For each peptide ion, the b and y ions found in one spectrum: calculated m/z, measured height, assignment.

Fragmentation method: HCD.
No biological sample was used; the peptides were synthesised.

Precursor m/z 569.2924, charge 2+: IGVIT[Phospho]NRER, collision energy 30
171.113 = 380 [b2]
175.119 = 820 [y1]
270.181 = 890 [b3]
287.656 = 430 [y4++]
304.162 = 230 [y2]
383.265 = 80 [b4]
434.705 = 180 [y6++]
460.263 = 110 [y3]
484.240 = 250 [y7++]
512.750 = 1000 [y8++]
574.306 = 920 [y4]
755.320 = 430 [y5]
868.404 = 240 [y6]
963.466 = 150 [b8]
1024.494 = 90 [y8]

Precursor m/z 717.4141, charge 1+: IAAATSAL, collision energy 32
132.102 = 50 [y1]
185.128 = 500 [b2]
203.139 = 240 [y2]
256.166 = 1000 [b3]
290.171 = 90 [y3]
327.203 = 370 [b4]
391.219 = 100 [y4]
462.256 = 50 [y5]
515.282 = 190 [b6]
533.293 = 20 [y6]
586.320 = 120 [b7]
604.330 = 20 [y7]

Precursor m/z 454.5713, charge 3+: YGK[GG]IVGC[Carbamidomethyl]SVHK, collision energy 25
147.113 = 80 [y1]
221.092 = 70 [b2]
284.172 = 130 [y2]
288.661 = 20 [b4++]
315.655 = 50 [y5++]
338.195 = 30 [b5++]
344.166 = 220 [y6++]
383.240 = 30 [y3]
393.700 = 130 [y7++]
450.242 = 90 [y8++]
463.230 = 170 [b3]
470.272 = 200 [y4]
571.311 = 250 [y9++]
576.314 = 330 [b4]
599.822 = 360 [y10++]
608.301 = 30 [b10++]
630.303 = 140 [y5]
675.382 = 110 [b5]
687.324 = 1000 [y6]
786.393 = 260 [y7]
899.477 = 130 [y8]

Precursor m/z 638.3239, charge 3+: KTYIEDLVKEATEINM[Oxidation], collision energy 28
166.053 = 990 [y1]
230.150 = 60 [b2]
280.096 = 1000 [y2]
393.180 = 110 [y3]
506.297 = 140 [b4]
522.223 = 20 [y4]
610.332 = 90 [b10++]
623.271 = 20 [y5]
635.340 = 100 [b5]
645.851 = 170 [b11++]
696.374 = 150 [b12++]
750.367 = 190 [b6]
760.896 = 800 [b13++]
817.438 = 500 [b14++]
863.451 = 220 [b7]
874.459 = 370 [b15++]
951.445 = 30 [y8]
962.519 = 520 [b8]
1090.614 = 40 [b9]
1219.657 = 30 [b10]
1290.694 = 30 [b11]
1520.751 = 10 [y13]

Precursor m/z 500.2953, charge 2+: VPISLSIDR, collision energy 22
175.119 = 30 [y1]
197.128 = 140 [b2]
310.213 = 80 [b3]
397.245 = 30 [b4]
402.235 = 40 [y7++]
403.230 = 20 [y3]
450.761 = 1000 [y8++]
490.262 = 110 [y4]
510.329 = 30 [b5]
603.346 = 80 [y5]
690.378 = 280 [y6]
803.462 = 220 [y7]
825.472 = 20 [b8]
900.515 = 70 [y8]

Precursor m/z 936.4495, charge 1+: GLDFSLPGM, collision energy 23
286.140 = 30 [b3]
304.133 = 550 [y3]
417.217 = 180 [y4]
433.208 = 40 [b4]
504.249 = 20 [y5]
520.240 = 200 [b5]
633.324 = 1000 [b6]
651.317 = 20 [y6]
730.377 = 50 [b7]
787.398 = 30 [b8]

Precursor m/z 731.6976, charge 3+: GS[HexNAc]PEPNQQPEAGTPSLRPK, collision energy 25
244.166 = 20 [y2]
349.221 = 20 [y6++]
576.822 = 60 [y11++]
697.436 = 170 [y6]
810.429 = 1000 [y15++]
855.505 = 50 [y8]
923.476 = 590 [y17++]
926.542 = 30 [y9]
1152.637 = 190 [y11]
1280.696 = 30 [y12]

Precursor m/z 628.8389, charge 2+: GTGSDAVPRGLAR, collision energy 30
159.076 = 30 [b2]
175.119 = 290 [y1]
246.156 = 30 [y2]
335.211 = 180 [y6++]
384.746 = 30 [y7++]
416.262 = 70 [y4]
418.157 = 30 [b5]
420.264 = 1000 [y8++]
477.778 = 30 [y9++]
489.194 = 30 [b6]
521.294 = 20 [y10++]
549.804 = 60 [y11++]
588.262 = 40 [b7]
600.328 = 30 [y12++]
669.415 = 70 [y6]
768.484 = 20 [y7]
841.416 = 20 [b9]
1082.559 = 190 [b12]

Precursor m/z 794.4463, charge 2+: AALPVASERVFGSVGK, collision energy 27
143.081 = 10 [b2]
147.113 = 130 [y1]
204.134 = 130 [y2]
256.166 = 50 [b3]
303.203 = 30 [y3]
390.235 = 30 [y4]
447.256 = 60 [y5]
523.324 = 30 [b6]
568.807 = 30 [y11++]
666.867 = 1000 [y13++]
723.409 = 190 [y14++]
758.928 = 30 [y15++]
849.494 = 40 [y8]
1065.569 = 50 [y10]
1136.606 = 80 [y11]
1141.636 = 30 [b11]
1198.658 = 20 [b12]
1235.674 = 40 [y12]
1285.690 = 30 [b13]
1332.727 = 240 [y13]
1384.758 = 80 [b14]
1441.780 = 40 [b15]